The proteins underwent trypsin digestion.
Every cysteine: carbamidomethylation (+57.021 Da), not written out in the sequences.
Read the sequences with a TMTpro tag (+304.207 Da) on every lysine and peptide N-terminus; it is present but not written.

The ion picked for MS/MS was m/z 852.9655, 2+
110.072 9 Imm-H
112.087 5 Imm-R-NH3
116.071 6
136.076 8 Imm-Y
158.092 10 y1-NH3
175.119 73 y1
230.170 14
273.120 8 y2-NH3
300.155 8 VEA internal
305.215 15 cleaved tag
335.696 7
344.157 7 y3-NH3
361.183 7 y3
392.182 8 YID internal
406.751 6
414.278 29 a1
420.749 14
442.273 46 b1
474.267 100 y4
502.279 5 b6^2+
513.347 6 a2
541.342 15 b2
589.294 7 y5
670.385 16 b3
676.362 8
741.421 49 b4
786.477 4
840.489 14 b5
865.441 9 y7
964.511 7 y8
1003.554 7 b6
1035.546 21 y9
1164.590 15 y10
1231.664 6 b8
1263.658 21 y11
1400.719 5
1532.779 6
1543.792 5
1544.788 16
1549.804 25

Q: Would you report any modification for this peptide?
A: No, nothing to report.

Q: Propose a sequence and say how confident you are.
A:
#1 HVEAVYIDIADR: 0.99

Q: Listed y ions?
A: y1, y3, y4, y5, y7, y8, y9, y10 and y11.

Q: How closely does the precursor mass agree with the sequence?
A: From the calculated m/z, 852.9656, an error of -0.2 ppm follows.